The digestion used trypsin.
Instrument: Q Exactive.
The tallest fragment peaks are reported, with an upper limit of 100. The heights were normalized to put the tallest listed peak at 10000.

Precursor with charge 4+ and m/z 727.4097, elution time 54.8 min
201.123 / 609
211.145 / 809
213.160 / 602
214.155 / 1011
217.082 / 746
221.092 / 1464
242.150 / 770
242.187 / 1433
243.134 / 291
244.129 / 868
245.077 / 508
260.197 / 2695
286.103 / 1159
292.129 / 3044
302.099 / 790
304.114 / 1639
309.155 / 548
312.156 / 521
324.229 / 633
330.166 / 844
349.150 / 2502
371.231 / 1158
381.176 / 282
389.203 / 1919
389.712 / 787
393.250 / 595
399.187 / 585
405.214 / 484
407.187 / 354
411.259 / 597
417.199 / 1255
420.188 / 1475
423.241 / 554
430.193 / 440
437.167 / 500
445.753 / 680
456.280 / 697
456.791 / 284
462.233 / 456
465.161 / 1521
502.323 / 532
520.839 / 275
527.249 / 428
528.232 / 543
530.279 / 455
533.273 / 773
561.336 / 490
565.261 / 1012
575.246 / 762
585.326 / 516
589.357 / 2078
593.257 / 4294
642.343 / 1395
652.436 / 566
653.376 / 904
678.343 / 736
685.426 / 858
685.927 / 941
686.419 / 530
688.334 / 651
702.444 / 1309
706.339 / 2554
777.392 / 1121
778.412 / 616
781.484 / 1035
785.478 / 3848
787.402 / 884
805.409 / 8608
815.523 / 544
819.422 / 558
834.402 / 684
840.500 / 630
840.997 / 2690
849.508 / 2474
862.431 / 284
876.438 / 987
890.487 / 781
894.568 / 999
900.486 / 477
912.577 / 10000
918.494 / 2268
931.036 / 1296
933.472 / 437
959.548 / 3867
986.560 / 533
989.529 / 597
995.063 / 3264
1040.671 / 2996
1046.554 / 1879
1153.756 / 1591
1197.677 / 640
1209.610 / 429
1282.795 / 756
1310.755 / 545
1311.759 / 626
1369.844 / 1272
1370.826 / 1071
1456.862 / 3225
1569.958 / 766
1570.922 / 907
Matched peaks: 260.197 y2 | 502.323 y4 | 589.357 y5 | 702.444 y6 | 815.523 y7 | 912.577 y8 | 456.791 y8^2+ | 1040.671 y9 | 520.839 y9^2+ | 1153.756 y10 | 1282.795 y11 | 1369.844 y12 | 685.426 y12^2+ | 1456.862 y13 | 1569.958 y14 | 785.478 y14^2+ | 849.508 y15^2+ | 931.036 y16^2+ | 959.548 y17^2+ | 995.063 y18^2+ | 213.160 b2 | 456.280 b4 | 585.326 b5 | 642.343 b6 | 805.409 b7 | 918.494 b8 | 989.529 b9 | 1046.554 b10 | 1209.610 b11 | 242.187 y2-H2O | 371.231 y3-H2O | 894.568 y8-H2O | 840.500 y15-H2O^2+ | 840.997 y15-NH3^2+ | 986.560 y18-NH3^2+ | 324.229 b3-NH3 | 787.402 b7-H2O | 900.486 b8-H2O | 201.123 internal IS | 211.145 internal PL | 214.155 internal QI-CO | 217.082 internal SE | 221.092 internal GY | 242.150 internal QI | 243.134 internal EI | 244.129 internal KD | 245.077 internal DE | 286.103 internal SSE-H2O | 292.129 internal YQ | 302.099 internal DEG | 304.114 internal SSE | 312.156 internal SEI-H2O | 330.166 internal SEI | 349.150 internal GYQ | 405.214 internal YQI | 411.259 internal PLLS | 417.199 internal ISSE | 420.188 internal AGYQ | 430.193 internal KDEG | 462.233 internal GYQI | 465.161 internal DEGY | 685.927 y12^2+ iso1
ID: VLKDEGYIAGYQISSEIKPLLSIELK
Confidence: 99%
PTMs: none
Intensity explained: 75%
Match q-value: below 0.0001
Precursor neutral mass: 2905.610 Da
Order not fixed by the main ion series: V1-L2, K3-D4, I23-E24, L25-K26